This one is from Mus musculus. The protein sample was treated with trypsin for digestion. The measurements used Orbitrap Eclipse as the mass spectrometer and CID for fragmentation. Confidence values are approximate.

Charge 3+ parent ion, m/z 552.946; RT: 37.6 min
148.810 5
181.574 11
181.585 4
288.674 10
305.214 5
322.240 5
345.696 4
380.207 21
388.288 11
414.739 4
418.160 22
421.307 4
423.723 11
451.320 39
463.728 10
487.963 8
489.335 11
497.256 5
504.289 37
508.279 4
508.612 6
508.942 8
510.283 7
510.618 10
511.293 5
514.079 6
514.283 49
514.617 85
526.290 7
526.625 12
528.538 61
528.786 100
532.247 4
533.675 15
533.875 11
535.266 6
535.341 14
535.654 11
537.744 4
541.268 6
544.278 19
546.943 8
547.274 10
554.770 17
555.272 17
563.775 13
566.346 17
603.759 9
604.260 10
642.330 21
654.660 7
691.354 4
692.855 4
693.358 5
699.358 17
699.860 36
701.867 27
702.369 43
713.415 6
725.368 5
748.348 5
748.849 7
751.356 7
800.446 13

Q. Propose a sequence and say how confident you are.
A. (tmtpro)-RDNS(ph)SFDK(tmtpro)
Conf.: 99%

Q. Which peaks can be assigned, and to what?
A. b_2++ 288.674, intact tag 305.214, b_3++ 345.696, b_4-H3PO4++ 380.207, b_5-H3PO4++ 423.723, y_1 451.320, b_6-H3PO4++ 497.256, y_6-H2O++ 532.247, parent-H2O+++ 546.943, parent-NH3+++ 547.274, b_7-H3PO4++ 554.770, b_7-H3PO4++ M+1 555.272, y_2 566.346, b_7++ 603.759, b_7++ M+1 604.260, y_3 713.415, y_4 800.446

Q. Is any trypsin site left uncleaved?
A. 1 missed, following R1.

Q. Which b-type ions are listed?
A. b2, b3 and b7.

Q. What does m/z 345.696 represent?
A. Peak at m/z 345.696, assigned b_3++: the first 3 residues (RDN), charge 2+.